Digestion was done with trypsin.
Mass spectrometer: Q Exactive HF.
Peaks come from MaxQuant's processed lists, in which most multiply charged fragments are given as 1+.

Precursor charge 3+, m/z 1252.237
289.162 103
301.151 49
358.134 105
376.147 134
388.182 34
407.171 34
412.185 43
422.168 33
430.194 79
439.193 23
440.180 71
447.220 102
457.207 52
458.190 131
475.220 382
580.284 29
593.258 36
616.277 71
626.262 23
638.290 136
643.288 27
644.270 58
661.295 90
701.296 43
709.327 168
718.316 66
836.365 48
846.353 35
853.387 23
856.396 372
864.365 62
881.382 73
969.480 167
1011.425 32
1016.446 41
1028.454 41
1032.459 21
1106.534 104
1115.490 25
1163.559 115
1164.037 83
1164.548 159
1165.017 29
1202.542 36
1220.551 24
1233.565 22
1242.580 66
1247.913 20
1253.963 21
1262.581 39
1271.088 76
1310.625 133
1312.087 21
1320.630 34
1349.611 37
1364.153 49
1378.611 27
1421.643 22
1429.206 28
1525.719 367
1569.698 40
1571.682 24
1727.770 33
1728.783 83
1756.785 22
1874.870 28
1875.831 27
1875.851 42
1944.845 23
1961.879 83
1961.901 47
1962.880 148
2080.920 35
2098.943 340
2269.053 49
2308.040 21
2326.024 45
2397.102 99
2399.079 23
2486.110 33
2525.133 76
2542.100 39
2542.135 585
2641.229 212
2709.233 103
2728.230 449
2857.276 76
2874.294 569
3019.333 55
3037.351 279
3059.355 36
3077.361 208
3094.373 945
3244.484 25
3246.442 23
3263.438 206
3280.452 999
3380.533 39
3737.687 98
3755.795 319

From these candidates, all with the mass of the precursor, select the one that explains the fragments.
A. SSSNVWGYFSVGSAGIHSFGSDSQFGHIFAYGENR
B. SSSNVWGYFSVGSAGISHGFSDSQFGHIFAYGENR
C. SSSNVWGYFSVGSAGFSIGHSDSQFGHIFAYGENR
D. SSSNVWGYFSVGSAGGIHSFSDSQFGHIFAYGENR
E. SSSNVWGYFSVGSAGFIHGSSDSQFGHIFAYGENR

D
Number of matched b and y ions: 28 for A, 29 for B, 28 for C, 31 for D and 28 for E.

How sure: 0.99
Labelled peaks:
m/z 3280.452: b31
m/z 3094.373: y29
m/z 2874.294: y27
m/z 475.220: b5
m/z 856.396: y7
m/z 1525.719: y13
m/z 2098.943: y18
m/z 3037.351: y28
m/z 3077.361: y29-17
m/z 3263.438: b31-17
m/z 709.327: y6
m/z 969.480: y8
m/z 1962.880: y17 13C
m/z 638.290: y5
m/z 376.147: b4
m/z 1310.625: y11
m/z 458.190: b5-17
m/z 1163.559: y10
m/z 358.134: b4-18
m/z 1106.534: y9
m/z 289.162: y2
m/z 2709.233: y26-18
m/z 447.220: a5
m/z 2397.102: y22
m/z 661.295: b6
m/z 1961.879: y17
m/z 1271.088: y24^2
m/z 2857.276: y27-17
m/z 881.382: b8
m/z 718.316: b7
m/z 1242.580: y23^2
m/z 864.365: b8-17
m/z 644.270: b6-17
m/z 3019.333: y28-18
m/z 457.207: b5-18
m/z 2269.053: y20
m/z 1364.153: y26^2
m/z 301.151: int. SNV
m/z 2326.024: y21
m/z 701.296: b7-17
m/z 1028.454: b9
m/z 1262.581: y24-17^2
m/z 2080.920: y18-18
m/z 388.182: int. SSNV
m/z 1320.630: y25^2
m/z 407.171: int. WGY
m/z 1727.770: y15
m/z 1011.425: b9-17
m/z 1874.870: y16
m/z 643.288: b6-18
m/z 1115.490: b10
m/z 1944.845: y17-17
m/z 853.387: a8
m/z 1233.565: y23-18^2
m/z 1421.643: y12-17
m/z 1312.087: y25-17^2
m/z 2308.040: y21-18